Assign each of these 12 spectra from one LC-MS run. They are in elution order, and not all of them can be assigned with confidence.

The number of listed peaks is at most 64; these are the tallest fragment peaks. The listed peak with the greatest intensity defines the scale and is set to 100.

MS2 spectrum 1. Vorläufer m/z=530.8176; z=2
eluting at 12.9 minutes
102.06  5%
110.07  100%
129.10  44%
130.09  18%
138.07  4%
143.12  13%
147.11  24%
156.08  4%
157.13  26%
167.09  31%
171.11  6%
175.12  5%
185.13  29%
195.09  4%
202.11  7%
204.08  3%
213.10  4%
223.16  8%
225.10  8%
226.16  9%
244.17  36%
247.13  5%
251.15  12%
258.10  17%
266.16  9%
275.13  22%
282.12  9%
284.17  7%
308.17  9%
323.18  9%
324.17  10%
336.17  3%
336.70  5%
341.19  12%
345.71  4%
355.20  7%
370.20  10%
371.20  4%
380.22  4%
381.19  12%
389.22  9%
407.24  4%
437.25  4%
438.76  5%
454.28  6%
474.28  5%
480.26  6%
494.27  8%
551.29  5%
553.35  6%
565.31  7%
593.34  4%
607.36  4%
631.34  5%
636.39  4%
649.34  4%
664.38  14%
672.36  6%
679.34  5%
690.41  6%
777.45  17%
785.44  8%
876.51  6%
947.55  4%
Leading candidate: LAVSHVIH(cam)K (prob. 75%)
Precursor neutral mass: 1059.621 Da
Interpreted peaks:
H immonium: 110.07
y1-H2O: 129.10
b2: 185.13
a2: 157.13
y1: 147.11
y1-NH3: 130.09
y6: 777.45
AV-CO internal: 143.12
y2: 341.19
y2-NH3: 324.17
y6++: 389.22
IH(cam) internal: 308.17
y2-H2O: 323.18
SH internal: 225.10
AV internal: 171.11
y4: 553.35
y5: 690.41
y7: 876.51
y3: 454.28
y8++: 474.28
y7++: 438.76
y5++: 345.71
VIH(cam) internal: 407.24
b6: 607.36
y6-H2O++: 380.22
y8: 947.55
y3-NH3: 437.25

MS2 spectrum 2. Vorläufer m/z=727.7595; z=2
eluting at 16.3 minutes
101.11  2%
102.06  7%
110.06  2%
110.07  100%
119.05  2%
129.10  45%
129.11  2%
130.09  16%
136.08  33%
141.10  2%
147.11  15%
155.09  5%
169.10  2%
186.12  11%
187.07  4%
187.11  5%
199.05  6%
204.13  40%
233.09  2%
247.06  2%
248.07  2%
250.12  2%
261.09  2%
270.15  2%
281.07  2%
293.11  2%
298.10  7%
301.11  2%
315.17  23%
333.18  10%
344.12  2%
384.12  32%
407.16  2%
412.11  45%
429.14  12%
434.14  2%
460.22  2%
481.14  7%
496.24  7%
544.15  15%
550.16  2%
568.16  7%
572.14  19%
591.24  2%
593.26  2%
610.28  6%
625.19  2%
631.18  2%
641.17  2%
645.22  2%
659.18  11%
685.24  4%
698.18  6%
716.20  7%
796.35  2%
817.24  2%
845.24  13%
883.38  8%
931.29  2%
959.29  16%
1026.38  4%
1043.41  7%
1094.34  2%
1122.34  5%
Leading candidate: C(pyrocam)MHC(cam)SGENYEGK (prob. 70%)
Precursor neutral mass: 1453.504 Da
Interpreted peaks:
H immonium: 110.07
y1-H2O: 129.10
b3: 412.11
y2: 204.13
Y immonium: 136.08
a3: 384.12
y3-H2O: 315.17
b4: 572.14
y1-NH3: 130.09
b8: 959.29
y1: 147.11
a4: 544.15
b7: 845.24
MHC(cam) internal: 429.14
b5: 659.18
y2-H2O: 186.12
y3: 333.18
y8: 883.38
y9: 1043.41
b6: 716.20
y4: 496.24
HC(cam) internal: 298.10
E immonium: 102.06
b6-H2O: 698.18
y5: 610.28
y2-NH3: 187.11
b9: 1122.34
y9-NH3: 1026.38
GE internal: 187.07
y7: 796.35
a2: 247.06
a7: 817.24
GEN internal: 301.11
C(cam)S internal: 248.07
y5-NH3: 593.26
YE internal: 293.11
a8: 931.29
ENY internal: 407.16
b5-H2O: 641.17
C(cam)SGE internal: 434.14
a5: 631.18
K immonium: 101.11

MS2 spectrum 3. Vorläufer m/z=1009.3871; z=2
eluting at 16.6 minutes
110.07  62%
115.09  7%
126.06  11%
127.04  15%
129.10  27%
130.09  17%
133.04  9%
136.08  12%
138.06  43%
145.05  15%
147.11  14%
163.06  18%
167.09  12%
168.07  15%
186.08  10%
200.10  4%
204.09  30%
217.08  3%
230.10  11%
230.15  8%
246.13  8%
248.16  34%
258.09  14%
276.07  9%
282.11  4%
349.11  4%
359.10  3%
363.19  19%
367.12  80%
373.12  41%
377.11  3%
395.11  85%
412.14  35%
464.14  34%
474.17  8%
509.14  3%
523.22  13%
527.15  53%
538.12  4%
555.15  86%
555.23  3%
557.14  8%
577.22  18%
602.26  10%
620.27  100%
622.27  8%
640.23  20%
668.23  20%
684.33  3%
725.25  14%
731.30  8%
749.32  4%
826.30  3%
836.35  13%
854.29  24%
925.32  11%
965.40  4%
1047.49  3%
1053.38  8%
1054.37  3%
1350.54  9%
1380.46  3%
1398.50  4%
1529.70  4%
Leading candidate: C(pyrocam)GGHC(cam)IGEAQESEPC(cam)DTK (prob. 70%)
Precursor neutral mass: 2016.760 Da
Interpreted peaks:
y5: 620.27
b5: 555.15
b4: 395.11
a4: 367.12
H immonium: 110.07
a5: 527.15
PC(cam)D internal: 373.12
GGHC(cam) internal: 412.14
y2: 248.16
y1-H2O: 129.10
b8: 854.29
a6: 640.23
b6: 668.23
y3: 363.19
y1-NH3: 130.09
y1: 147.11
b7: 725.25
PC(cam) internal: 258.09
y4: 523.22
y7: 836.35
b9: 925.32
PC(cam)-CO internal: 230.10
y5-H2O: 602.26
y12: 1350.54
C(cam)D internal: 276.07
C(cam) immonium: 133.04
SEPC(cam) internal: 474.17
y2-H2O: 230.15
y6-H2O: 731.30
b10: 1053.38
y6: 749.32
b13: 1398.50
y8: 965.40
AQ internal: 200.10
a8: 826.30
ES internal: 217.08

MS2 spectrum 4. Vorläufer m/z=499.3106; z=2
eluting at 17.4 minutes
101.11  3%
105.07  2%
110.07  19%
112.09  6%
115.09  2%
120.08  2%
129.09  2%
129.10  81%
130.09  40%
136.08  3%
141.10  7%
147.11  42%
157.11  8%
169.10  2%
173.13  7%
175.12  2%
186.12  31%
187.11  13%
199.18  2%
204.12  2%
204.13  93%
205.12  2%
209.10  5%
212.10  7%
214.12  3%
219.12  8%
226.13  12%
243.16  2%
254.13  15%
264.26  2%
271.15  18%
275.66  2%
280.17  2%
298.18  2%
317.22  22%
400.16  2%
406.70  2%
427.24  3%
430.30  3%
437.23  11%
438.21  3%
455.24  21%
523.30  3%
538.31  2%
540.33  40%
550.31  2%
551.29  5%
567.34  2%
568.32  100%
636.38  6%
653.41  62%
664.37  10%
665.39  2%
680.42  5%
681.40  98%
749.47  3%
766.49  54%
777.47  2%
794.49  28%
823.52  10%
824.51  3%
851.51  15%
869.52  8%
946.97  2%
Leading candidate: RNPSLLLGK (prob. 99%)
Calculated monoisotopic mass: 996.6080 Da
Precursor mass error: -1.4 ppm
Bond coverage: 6 of 8
Precursor neutral mass: 996.607 Da
Interpreted peaks:
b5: 568.32
b6: 681.40
y2: 204.13
y1-H2O: 129.10
a6: 653.41
a7: 766.49
y1: 147.11
a5: 540.33
y1-NH3: 130.09
y2-H2O: 186.12
b7: 794.49
y3: 317.22
b4: 455.24
b2: 271.15
b2-NH3: 254.13
b8: 851.51
y2-NH3: 187.11
b4-H2O: 437.23
b6-NH3: 664.37
a8: 823.52
b4-H2O++: 219.12
NP internal: 212.10
R-NH3 immonium: 112.09
b5-NH3: 551.29
a4: 427.24
y4: 430.30
b4-NH3: 438.21
K immonium: 101.11
b7-NH3: 777.47
b5-H2O: 550.31
PSL internal: 298.18
PSL-H2O internal: 280.17
a2: 243.16
b5-H2O++: 275.66

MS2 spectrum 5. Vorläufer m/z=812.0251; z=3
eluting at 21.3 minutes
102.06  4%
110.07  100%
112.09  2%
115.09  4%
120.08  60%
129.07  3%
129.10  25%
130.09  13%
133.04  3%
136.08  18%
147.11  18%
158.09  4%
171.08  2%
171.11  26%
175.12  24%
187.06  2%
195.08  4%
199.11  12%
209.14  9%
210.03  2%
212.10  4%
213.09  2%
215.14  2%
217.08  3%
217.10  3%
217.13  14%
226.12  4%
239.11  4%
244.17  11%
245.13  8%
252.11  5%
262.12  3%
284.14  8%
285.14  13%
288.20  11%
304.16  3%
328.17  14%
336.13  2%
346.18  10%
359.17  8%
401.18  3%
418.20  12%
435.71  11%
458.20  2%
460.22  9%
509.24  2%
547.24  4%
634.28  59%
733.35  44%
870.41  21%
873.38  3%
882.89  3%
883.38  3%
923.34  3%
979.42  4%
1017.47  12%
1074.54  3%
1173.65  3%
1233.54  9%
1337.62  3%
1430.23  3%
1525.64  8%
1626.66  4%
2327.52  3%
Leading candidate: TPFNPNHTYESEFHVSQ(deam)NER (prob. 95%) / TPFNPNHTYESEFHVSQN(deam)ER (prob. 5%)
The doubt is over which residue is modified.
Calculated monoisotopic mass: 2433.0622 Da
Precursor mass error: -3.6 ppm
Bond coverage: 13 of 19
Precursor neutral mass: 2433.053 Da
Interpreted peaks for the first candidate:
H immonium: 110.07
F immonium: 120.08
y5: 634.28
y6: 733.35
a2: 171.11
y1: 175.12
y7: 870.41
Y immonium: 136.08
b3-H2O: 328.17
PF-CO internal: 217.13
FH internal: 285.14
b2: 199.11
y8: 1017.47
y3: 418.20
y7++: 435.71
b3: 346.18
b4: 460.22
y10: 1233.54
y12: 1525.64
PF internal: 245.13
PFN internal: 359.17
NH internal: 252.11
y4: 547.24
E immonium: 102.06
NP internal: 212.10
y1-NH3: 158.09
HT internal: 239.11
y16-NH3++: 979.42
y2: 304.16
y3-NH3: 401.18
FN internal: 262.12
ES internal: 217.08
y14-H2O++: 873.38
y8++: 509.24
R-NH3 immonium: 112.09

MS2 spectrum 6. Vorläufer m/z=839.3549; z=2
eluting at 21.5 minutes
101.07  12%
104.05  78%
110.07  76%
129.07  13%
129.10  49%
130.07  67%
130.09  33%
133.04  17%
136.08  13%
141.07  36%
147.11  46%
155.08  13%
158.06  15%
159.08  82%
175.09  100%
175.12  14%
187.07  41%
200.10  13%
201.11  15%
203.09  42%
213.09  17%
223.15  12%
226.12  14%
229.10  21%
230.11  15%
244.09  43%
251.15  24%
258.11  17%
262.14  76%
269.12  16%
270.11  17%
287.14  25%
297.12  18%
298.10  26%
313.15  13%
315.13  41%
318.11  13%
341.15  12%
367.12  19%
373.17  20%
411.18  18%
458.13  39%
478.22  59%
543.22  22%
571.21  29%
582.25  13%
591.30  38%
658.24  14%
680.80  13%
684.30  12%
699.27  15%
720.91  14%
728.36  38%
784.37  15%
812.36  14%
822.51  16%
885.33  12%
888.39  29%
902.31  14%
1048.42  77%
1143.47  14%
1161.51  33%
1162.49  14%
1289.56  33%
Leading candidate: MAN(deam)AGAIC(cam)C(cam)HLSEDK (prob. 99%)
Calculated monoisotopic mass: 1676.6957 Da
Precursor mass error: -0.2 ppm
Bond coverage: 11 of 14
Precursor neutral mass: 1676.695 Da
Interpreted peaks:
a2: 175.09
AN(deam)-CO internal: 159.08
M immonium: 104.05
y8: 1048.42
y2: 262.14
H immonium: 110.07
y4: 478.22
y1-H2O: 129.10
y1: 147.11
N(deam)AG internal: 244.09
b2: 203.09
AN(deam)AG internal: 315.13
AN(deam) internal: 187.07
C(cam)C(cam)H internal: 458.13
y5: 591.30
y6: 728.36
y1-NH3: 130.09
y11: 1289.56
y9: 1161.51
IC(cam)C(cam)H internal: 571.21
y7: 888.39
C(cam)H internal: 298.10
HL internal: 251.15
y3-H2O: 373.17
C(cam)HL internal: 411.18
C(cam) immonium: 133.04
AN(deam)A internal: 258.11
b3: 318.11
AG internal: 129.07
y12++: 680.80
AGA internal: 200.10
HL-CO internal: 223.15
AG-CO internal: 101.07

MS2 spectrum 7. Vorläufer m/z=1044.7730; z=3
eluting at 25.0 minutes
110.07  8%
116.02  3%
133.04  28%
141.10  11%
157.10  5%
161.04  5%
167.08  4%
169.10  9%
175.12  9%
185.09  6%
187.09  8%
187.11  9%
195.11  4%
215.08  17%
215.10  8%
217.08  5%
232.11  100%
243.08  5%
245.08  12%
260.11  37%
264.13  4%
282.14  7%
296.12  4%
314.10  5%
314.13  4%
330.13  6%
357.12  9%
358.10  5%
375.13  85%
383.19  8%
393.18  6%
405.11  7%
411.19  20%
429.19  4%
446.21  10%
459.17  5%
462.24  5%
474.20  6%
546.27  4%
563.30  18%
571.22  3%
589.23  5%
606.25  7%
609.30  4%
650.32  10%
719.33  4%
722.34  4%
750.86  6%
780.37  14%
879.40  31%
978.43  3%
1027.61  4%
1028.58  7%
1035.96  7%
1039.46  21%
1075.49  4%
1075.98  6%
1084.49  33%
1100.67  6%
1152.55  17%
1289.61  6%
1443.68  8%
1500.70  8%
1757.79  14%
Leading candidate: no confident match
Precursor neutral mass: 3131.297 Da

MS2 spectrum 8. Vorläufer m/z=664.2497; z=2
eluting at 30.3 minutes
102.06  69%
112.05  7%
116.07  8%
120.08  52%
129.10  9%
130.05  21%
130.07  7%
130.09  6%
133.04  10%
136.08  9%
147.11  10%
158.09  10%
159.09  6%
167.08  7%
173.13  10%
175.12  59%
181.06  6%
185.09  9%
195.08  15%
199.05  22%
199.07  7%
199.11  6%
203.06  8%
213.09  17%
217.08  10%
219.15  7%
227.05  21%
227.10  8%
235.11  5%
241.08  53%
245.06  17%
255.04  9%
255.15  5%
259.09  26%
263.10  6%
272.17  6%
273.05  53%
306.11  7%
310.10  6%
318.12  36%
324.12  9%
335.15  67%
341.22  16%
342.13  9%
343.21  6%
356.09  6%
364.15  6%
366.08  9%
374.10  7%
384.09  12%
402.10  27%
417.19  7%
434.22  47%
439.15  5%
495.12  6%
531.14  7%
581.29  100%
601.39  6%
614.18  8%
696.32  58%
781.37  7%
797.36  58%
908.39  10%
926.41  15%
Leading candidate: C(pyrocam)EEETDFVC(cam)R (prob. 75%)
Precursor neutral mass: 1326.485 Da
Interpreted peaks:
y4: 581.29
E immonium: 102.06
y2: 335.15
y1: 175.12
y6: 797.36
y5: 696.32
EE-H2O internal: 241.08
b2: 273.05
F immonium: 120.08
y3: 434.22
y2-NH3: 318.12
b3: 402.10
EE internal: 259.09
a2: 245.06
y7: 926.41
b3-H2O: 384.09
C(cam) immonium: 133.04
y7-H2O: 908.39
TD internal: 217.08
y1-NH3: 158.09
b2-H2O: 255.04
b5-H2O: 614.18
b4: 531.14
TD-H2O internal: 199.07
a3: 374.10
y3-NH3: 417.19
TDF internal: 364.15
DF internal: 263.10
DF-CO internal: 235.11

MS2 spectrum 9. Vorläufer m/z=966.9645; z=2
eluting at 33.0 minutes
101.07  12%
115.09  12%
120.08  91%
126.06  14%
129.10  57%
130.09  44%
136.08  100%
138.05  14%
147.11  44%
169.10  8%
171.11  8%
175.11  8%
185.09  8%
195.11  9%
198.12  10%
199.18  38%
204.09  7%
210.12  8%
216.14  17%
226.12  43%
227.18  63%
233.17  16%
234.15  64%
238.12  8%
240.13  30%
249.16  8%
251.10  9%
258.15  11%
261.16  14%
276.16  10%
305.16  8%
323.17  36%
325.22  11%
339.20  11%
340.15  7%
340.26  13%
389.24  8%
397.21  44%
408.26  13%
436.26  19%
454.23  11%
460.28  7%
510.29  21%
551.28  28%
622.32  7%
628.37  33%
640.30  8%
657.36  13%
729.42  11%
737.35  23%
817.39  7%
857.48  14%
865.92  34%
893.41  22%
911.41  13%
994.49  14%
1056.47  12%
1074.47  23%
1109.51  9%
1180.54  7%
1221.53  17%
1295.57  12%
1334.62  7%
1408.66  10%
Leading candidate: TTPPQLDADSSYFLYSK (prob. 99%)
Calculated monoisotopic mass: 1931.9153 Da
Precursor mass error: -0.4 ppm
Bond coverage: 12 of 16
Precursor neutral mass: 1931.914 Da
Interpreted peaks:
Y immonium: 136.08
F immonium: 120.08
y2: 234.15
y1-H2O: 129.10
y1: 147.11
y1-NH3: 130.09
b4: 397.21
PQ internal: 226.12
PPQ internal: 323.17
y15++: 865.92
PPQLD internal: 551.28
y4: 510.29
PPQL internal: 436.26
y2-H2O: 216.14
FL-CO internal: 233.17
y8: 994.49
FL internal: 261.16
y5: 657.36
Q immonium: 101.07
y11: 1295.57
PQLD internal: 454.23
PQL internal: 339.20
PQ-CO internal: 198.12
y12: 1408.66
y9: 1109.51
PP internal: 195.11
SY internal: 251.10
PQLDAD internal: 640.30
a2: 175.11
b2-H2O: 185.09
y10: 1180.54
y14++: 817.39
PPQLDA internal: 622.32

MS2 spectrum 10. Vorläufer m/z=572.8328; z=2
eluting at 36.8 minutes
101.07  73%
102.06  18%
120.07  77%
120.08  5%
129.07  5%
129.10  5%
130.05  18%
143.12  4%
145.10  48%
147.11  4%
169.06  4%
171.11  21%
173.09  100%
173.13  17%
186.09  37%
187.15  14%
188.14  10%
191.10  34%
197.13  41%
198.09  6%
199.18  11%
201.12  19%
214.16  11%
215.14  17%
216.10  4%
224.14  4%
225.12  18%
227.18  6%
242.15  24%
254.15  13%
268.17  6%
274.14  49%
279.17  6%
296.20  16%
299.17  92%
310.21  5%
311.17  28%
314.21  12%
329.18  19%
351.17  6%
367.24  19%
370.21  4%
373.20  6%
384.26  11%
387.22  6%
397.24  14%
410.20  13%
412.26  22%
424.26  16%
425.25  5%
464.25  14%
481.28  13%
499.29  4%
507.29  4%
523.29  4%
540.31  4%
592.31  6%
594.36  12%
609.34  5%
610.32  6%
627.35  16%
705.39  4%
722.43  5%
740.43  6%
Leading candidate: LGQLQSIITAT (prob. 99%)
Calculated monoisotopic mass: 1143.6499 Da
Precursor mass error: +1.0 ppm
Bond coverage: 8 of 10
Precursor neutral mass: 1143.651 Da
Interpreted peaks:
y2-H2O: 173.09
b3: 299.17
y1: 120.07
Q immonium: 101.07
y3-H2O: 274.14
IT-H2O internal: 197.13
GQ internal: 186.09
y2: 191.10
LQS-H2O internal: 311.17
QL internal: 242.15
b4: 412.26
b2: 171.11
SI internal: 201.12
LQS internal: 329.18
y1-H2O: 102.06
IT internal: 215.14
SI-CO internal: 173.13
b6: 627.35
SII-H2O internal: 296.20
IT-CO internal: 187.15
SII internal: 314.21
QL-CO internal: 214.16
II-CO internal: 199.18
a4: 384.26
y4-H2O: 387.22
b6-NH3: 610.32
b7: 740.43
QS-H2O internal: 198.09
II internal: 227.18
b6-H2O: 609.34
b7-H2O: 722.43
b5: 540.31
a2: 143.12
QS internal: 216.10
QLQ internal: 370.21
b5-NH3: 523.29

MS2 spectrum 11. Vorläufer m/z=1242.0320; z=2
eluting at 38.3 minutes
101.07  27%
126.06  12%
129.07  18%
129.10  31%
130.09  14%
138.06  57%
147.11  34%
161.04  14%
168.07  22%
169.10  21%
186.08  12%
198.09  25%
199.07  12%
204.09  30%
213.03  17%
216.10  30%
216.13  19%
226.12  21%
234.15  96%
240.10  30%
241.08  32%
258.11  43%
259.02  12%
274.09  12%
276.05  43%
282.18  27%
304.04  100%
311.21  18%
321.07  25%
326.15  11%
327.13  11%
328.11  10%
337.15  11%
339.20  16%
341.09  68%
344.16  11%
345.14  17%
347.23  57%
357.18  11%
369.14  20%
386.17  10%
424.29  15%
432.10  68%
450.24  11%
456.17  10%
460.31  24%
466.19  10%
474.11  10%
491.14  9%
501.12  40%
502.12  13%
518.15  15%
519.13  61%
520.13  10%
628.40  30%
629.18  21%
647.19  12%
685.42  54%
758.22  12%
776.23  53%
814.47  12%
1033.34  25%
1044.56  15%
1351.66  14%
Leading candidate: C(cam)C(cam)Q(-nh3)SQEQEVC(cam)FTEEGPALISK (prob. 75%)
Precursor neutral mass: 2482.049 Da
Interpreted peaks:
y2: 234.15
b3: 432.10
b4: 519.13
y3: 347.23
y7: 685.42
b6: 776.23
QE internal: 258.11
b4-H2O: 501.12
y1: 147.11
y1-H2O: 129.10
y6: 628.40
SQ internal: 216.10
QE-H2O internal: 240.10
Q immonium: 101.07
PAL internal: 282.18
b8: 1033.34
b2: 321.07
SQ-H2O internal: 198.09
y4: 460.31
GPA internal: 226.12
PA internal: 169.10
b5-H2O: 629.18
y2-H2O: 216.13
SQE internal: 345.14
GPAL internal: 339.20
y10: 1044.56
y1-NH3: 130.09
y12: 1351.66
b5: 647.19
y8: 814.47
Q(-nh3)S internal: 199.07
Q(-nh3)SQ internal: 327.13
QEV internal: 357.18
Q(-nh3)SQE internal: 456.17
QEQ internal: 386.17
a4: 491.14

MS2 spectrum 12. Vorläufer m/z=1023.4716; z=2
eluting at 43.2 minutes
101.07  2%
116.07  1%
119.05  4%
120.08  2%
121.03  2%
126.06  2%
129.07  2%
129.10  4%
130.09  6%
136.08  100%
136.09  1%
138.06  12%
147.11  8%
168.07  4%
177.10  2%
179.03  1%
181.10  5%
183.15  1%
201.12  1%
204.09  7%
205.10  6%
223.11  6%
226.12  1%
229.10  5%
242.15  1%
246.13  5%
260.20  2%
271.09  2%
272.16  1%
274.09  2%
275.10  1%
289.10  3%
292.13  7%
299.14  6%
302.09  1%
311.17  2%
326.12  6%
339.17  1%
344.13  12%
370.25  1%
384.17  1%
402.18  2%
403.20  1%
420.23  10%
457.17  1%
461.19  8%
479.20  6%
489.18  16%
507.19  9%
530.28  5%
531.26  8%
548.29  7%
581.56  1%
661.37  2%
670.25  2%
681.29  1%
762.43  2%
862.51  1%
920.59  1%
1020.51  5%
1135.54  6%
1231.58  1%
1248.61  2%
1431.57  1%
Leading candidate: C(pyrocam)LSYYQLDGSNTIQC(cam)IK (prob. 70%)
Precursor neutral mass: 2044.929 Da
Interpreted peaks:
Y immonium: 136.08
b4-H2O: 489.18
b3: 344.13
y3: 420.23
b4: 507.19
y1: 147.11
y4-NH3: 531.26
YQ internal: 292.13
y4: 548.29
y1-NH3: 130.09
a4: 479.20
b3-H2O: 326.12
y10: 1135.54
y9: 1020.51
y4-H2O: 530.28
a2: 229.10
y1-H2O: 129.10
QC(cam) internal: 289.10
y2: 260.20
IQC(cam) internal: 402.18
Q immonium: 101.07
y6: 762.43
y11: 1248.61
b5: 670.25
y5: 661.37
LS internal: 201.12
QL internal: 242.15
y3-NH3: 403.20
y11-NH3: 1231.58

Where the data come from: Enzymatic digestion was performed using trypsin. The spectra come from Q Exactive, and fragmentation was by HCD.